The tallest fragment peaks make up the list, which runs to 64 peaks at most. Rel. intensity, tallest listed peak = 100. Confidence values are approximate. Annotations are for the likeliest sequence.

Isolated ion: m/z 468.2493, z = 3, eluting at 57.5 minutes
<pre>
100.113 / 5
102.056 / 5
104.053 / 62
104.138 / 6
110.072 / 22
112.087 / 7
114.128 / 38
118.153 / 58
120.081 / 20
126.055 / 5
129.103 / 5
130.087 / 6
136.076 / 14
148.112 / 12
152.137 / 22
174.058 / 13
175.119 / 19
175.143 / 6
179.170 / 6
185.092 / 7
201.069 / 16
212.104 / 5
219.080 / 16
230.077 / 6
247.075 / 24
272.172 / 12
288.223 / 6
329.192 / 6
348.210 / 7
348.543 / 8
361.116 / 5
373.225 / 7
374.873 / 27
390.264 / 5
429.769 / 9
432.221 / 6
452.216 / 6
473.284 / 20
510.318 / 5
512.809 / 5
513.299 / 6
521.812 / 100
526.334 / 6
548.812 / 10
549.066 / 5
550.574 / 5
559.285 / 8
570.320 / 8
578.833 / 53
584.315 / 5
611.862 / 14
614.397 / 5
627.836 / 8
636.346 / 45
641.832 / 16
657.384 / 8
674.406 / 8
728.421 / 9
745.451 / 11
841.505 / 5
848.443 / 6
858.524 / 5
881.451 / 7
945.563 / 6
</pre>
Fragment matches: 104.053 immonium M | 112.087 immonium R-NH3 | 120.081 immonium F | 175.119 y1 | 185.092 int PS | 212.104 int NP | 219.080 a2 | 230.077 int DN | 247.075 b2 | 272.172 y2 | 329.192 y5-NH3(2+) | 348.210 y9(3+) | 348.543 y9(3+)+i | 361.116 b3 | 373.225 y6(2+) | 429.769 y7(2+) | 473.284 y8(2+) | 510.318 y4-NH3 | 512.809 y9-H2O(2+) | 513.299 y9-NH3(2+) | 521.812 y9(2+) | 570.320 y10-NH3(2+) | 578.833 y10(2+) | 627.836 y11-NH3(2+) | 636.346 y11(2+) | 657.384 y5-NH3 | 674.406 y5 | 728.421 y6-NH3 | 745.451 y6 | 841.505 y7-NH3 | 858.524 y7 | 945.563 y8
Proposed sequence: MDNPSLAFVRPR, probability 99%
PTMs: none; Formula: C61H99N19O17S; Explained intensity: 58%; Cleavages seen: 9 of 11; From protein: DNA repair protein XRCC1 (XRCC1, P18887); Species: Homo sapiens

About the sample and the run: The origin of the sample is Homo sapiens. Ion dissociation was performed by HCD.